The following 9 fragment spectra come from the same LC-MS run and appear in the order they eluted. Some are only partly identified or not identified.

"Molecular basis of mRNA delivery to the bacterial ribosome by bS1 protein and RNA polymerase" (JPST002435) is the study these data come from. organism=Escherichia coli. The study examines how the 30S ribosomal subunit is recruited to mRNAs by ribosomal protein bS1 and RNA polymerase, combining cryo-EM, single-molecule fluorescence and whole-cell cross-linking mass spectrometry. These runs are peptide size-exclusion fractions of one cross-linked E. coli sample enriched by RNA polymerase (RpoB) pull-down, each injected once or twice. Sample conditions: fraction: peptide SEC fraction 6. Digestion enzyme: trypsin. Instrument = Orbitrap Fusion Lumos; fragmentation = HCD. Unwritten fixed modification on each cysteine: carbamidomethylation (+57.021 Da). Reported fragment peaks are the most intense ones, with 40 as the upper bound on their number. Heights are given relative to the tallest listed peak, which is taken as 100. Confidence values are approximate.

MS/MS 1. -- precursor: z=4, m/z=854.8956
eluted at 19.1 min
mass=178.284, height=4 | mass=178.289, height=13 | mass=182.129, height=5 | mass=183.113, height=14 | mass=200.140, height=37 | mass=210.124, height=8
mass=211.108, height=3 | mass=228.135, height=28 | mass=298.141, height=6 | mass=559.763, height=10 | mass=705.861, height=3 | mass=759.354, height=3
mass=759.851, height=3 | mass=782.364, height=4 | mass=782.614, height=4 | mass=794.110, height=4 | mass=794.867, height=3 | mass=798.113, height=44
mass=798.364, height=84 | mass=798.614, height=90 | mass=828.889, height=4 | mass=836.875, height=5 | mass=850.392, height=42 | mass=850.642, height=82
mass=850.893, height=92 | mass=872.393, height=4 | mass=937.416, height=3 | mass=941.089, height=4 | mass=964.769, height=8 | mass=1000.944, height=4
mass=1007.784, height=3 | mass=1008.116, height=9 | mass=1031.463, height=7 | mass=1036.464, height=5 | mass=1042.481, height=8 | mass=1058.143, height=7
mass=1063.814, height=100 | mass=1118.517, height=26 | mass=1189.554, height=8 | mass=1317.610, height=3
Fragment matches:
y10: 1118.517
y10++: 559.763
y11: 1189.554
y12: 1317.610
y14++: 759.354
y15++: 794.867
y26+++: 941.089
y27+++: 964.769
y28+++: 1007.784
y29+++: 1031.463
y30+++: 1063.814
y30++++: 798.113
b2: 228.135
b2-H2O: 210.124
b2-NH3: 211.108
a2: 200.140
prec-H2O++++: 850.392
prec-NH3++++: 850.642
PAE internal: 298.141
y14++ 13C: 759.851
y30++++ 13C: 798.364
y30++++ 13C2: 798.614
prec-NH3++++ 13C: 850.893
y28+++ 13C: 1008.116
Match: QVPAEAEEM(+15.99)GGEKVEEVAAEQAPNDEKEMGAK (confidence 90%)
Elemental formula: C140H226N38O57S2
Precursor error: +4.0 ppm
Intensity explained: 89%
Protein: Uncharacterized protein YffS (yffS, P76550)

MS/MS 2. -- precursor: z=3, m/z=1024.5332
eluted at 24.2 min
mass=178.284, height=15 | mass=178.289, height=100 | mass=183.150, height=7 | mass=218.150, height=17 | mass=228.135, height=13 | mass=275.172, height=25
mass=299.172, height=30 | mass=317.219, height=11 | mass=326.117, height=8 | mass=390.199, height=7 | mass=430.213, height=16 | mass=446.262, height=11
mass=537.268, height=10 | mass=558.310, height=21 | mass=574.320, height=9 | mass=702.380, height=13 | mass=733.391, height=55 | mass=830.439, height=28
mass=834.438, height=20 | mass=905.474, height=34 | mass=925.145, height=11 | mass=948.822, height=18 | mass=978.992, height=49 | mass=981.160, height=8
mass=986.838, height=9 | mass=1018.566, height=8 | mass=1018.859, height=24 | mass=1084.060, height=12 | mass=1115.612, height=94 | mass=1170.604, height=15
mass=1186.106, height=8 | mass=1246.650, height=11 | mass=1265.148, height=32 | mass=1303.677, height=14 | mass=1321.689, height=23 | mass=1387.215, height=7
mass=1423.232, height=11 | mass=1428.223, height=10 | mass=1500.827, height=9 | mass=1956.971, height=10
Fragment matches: none
Match: no confident match

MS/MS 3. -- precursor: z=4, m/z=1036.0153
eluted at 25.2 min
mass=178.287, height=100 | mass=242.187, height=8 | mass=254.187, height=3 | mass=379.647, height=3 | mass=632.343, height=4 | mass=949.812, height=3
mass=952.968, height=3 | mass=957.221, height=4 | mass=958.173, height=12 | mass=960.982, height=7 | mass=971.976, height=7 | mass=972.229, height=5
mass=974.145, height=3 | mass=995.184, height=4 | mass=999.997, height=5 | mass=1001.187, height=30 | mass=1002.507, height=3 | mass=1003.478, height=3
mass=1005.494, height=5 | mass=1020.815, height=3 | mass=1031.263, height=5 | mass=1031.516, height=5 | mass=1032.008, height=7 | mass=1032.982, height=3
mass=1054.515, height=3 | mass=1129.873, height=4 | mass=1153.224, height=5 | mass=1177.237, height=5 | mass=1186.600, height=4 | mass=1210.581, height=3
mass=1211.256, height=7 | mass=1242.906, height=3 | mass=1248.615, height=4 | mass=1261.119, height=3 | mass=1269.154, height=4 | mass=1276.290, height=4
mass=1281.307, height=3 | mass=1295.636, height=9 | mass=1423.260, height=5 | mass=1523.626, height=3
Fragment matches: none
Match: none found

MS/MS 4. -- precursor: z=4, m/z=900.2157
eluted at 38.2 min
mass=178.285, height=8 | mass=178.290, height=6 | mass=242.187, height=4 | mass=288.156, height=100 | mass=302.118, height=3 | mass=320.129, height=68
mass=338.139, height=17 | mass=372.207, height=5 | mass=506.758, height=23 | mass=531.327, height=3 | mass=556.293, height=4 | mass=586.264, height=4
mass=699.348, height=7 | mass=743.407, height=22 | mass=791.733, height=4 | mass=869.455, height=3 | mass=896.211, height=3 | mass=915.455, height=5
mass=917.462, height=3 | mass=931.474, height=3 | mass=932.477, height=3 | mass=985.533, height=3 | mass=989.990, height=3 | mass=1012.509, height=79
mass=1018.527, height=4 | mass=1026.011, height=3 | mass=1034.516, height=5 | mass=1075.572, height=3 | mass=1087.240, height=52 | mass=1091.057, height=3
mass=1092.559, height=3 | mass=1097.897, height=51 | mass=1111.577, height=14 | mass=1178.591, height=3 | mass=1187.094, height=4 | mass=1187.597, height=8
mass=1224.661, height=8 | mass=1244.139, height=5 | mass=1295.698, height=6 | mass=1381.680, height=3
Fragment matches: none
Match: no reliable match

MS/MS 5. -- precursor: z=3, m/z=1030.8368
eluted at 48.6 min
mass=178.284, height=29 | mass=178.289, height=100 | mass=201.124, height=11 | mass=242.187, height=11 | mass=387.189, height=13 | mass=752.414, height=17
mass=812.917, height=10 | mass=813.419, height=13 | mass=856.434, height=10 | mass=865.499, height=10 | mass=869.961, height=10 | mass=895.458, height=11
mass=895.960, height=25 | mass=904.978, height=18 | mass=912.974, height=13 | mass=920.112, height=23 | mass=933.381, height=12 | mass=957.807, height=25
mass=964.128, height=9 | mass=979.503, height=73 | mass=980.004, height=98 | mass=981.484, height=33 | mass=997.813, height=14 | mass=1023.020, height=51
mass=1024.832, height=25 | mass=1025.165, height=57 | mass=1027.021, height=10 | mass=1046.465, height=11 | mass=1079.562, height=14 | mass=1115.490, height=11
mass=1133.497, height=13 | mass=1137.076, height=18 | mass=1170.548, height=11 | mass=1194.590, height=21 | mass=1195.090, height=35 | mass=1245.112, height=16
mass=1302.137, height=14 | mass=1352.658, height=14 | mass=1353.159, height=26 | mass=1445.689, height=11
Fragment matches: none
Match: not identified

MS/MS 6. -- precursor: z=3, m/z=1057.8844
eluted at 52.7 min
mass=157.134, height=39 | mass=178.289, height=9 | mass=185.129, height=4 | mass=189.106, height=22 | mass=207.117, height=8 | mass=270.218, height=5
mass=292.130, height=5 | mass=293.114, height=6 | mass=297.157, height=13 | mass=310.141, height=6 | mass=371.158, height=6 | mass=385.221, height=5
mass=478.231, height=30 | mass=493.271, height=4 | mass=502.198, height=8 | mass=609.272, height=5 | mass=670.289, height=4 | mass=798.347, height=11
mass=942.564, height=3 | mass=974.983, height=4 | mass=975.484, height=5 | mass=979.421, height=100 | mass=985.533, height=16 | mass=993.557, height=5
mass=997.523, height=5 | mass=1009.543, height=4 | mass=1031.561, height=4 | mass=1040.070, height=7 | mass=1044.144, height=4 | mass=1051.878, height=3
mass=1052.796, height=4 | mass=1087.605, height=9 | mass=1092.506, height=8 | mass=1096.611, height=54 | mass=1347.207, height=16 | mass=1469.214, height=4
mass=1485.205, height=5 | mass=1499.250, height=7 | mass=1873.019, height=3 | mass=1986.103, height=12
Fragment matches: none
Match: no reliable match

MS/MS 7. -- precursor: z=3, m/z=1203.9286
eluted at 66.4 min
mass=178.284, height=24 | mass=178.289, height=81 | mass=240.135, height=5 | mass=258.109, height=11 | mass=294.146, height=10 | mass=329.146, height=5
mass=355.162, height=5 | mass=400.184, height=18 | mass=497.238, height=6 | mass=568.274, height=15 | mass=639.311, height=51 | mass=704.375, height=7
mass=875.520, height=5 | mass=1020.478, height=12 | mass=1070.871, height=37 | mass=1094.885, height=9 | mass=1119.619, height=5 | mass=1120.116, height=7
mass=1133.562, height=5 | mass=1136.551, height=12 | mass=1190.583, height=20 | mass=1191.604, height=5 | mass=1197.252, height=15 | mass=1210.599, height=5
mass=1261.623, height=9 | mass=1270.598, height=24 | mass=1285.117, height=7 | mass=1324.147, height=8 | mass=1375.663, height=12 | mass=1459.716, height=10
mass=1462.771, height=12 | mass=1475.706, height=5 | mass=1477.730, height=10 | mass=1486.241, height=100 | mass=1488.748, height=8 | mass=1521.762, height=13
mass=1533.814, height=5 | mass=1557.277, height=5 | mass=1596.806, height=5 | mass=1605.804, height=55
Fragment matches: none
Match: no reliable match

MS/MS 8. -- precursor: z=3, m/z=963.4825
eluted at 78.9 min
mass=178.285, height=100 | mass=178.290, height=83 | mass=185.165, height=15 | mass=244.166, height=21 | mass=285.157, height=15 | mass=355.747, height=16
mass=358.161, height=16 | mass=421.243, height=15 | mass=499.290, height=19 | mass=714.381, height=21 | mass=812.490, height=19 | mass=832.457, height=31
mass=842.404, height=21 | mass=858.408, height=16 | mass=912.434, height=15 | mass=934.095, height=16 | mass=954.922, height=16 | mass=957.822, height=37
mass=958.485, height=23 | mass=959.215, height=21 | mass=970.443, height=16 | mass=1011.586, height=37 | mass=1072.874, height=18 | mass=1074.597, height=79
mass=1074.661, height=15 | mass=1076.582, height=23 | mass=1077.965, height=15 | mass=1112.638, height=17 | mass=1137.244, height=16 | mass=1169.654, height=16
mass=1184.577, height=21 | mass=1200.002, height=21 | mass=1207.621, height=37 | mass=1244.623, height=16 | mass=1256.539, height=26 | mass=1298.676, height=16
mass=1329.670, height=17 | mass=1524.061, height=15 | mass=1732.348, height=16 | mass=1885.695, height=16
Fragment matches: none
Match: no reliable match

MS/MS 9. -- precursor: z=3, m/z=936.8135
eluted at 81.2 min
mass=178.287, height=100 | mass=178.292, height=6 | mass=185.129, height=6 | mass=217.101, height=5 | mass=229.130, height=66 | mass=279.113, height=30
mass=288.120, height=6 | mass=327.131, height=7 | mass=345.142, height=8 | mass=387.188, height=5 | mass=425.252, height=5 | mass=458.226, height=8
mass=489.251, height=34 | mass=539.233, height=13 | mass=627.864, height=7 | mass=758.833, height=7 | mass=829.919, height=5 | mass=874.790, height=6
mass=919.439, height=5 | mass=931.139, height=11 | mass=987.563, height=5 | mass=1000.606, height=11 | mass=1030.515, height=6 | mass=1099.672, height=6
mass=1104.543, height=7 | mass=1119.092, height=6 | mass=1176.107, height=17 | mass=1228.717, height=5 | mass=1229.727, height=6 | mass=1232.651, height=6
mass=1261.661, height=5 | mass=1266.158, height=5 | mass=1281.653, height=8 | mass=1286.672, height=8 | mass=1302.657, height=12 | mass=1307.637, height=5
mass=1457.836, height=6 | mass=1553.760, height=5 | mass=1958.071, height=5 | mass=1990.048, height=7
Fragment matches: none
Match: none found